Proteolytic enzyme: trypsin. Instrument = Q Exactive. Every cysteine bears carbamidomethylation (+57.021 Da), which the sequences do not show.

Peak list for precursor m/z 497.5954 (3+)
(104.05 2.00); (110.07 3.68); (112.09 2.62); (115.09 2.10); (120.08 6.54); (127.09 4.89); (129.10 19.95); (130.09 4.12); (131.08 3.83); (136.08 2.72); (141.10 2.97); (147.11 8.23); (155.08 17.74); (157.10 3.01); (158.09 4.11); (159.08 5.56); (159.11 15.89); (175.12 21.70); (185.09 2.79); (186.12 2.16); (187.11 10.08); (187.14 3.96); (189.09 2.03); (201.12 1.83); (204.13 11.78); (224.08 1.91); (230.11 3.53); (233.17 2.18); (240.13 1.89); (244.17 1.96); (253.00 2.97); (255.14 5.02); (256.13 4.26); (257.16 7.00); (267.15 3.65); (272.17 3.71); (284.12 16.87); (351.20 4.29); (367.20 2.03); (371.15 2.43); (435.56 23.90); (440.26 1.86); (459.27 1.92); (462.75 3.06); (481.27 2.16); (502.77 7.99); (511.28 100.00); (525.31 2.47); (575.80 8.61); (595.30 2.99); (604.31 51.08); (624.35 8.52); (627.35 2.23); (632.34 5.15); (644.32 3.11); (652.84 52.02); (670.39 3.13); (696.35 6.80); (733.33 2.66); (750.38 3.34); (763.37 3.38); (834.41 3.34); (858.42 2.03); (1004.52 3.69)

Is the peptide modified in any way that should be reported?
No.

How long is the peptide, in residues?
Its length is 15 residues.

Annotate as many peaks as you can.
511.28 y10^2 | 652.84 y13^2 | 604.31 y12^2 | 435.56 y13^3 | 175.12 y1 | 155.08 internal PG | 284.12 internal PGE | 159.11 a2 | 187.11 b2 | 575.80 y11^2 | 624.35 y6 | 502.77 y10-NH3^2 | 696.35 y14^2 | 255.14 y2-NH3 | 127.09 internal PG-CO | 256.13 internal SPA | 158.09 y1-NH3 | 272.17 y2 | 1004.52 y10-NH3 | 644.32 y13-NH3^2 | 462.75 y9^2 | 157.10 internal SP-CO | 595.30 y12-H2O^2 | 185.09 internal SP | 112.09 R-NH3 immonium | 371.15 internal SPGE | 440.26 y4

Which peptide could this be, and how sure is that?
VSPGEPGSRPSPAPR [very high]